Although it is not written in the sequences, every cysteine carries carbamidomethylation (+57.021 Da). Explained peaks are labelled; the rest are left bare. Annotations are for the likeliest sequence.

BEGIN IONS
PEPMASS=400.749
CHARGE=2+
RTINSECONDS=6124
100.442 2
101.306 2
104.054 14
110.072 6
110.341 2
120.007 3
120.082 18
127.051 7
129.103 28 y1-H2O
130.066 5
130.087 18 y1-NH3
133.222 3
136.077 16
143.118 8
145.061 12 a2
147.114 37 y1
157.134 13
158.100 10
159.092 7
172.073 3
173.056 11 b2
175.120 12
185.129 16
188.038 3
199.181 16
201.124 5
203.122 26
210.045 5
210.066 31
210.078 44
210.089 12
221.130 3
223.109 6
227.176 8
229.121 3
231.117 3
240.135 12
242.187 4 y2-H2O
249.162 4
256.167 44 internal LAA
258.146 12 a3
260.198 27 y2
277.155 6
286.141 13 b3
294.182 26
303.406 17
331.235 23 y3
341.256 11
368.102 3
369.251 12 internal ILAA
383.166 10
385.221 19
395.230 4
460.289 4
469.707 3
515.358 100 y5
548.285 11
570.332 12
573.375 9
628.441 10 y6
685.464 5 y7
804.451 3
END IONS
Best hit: DGILAALK (0.99)
Mods: none
Calculated monoisotopic mass: 799.4804 Da
Backbone bonds with an ion: 6 of 7
Protein match: alanine transaminase (Alat, Q9VYD9)
Observed mass: 799.483 Da

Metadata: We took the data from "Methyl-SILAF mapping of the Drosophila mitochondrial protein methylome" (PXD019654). In terms of species, the sample is from Drosophila melanogaster. Cleaved with trypsin. Precursor fragmentation: HCD.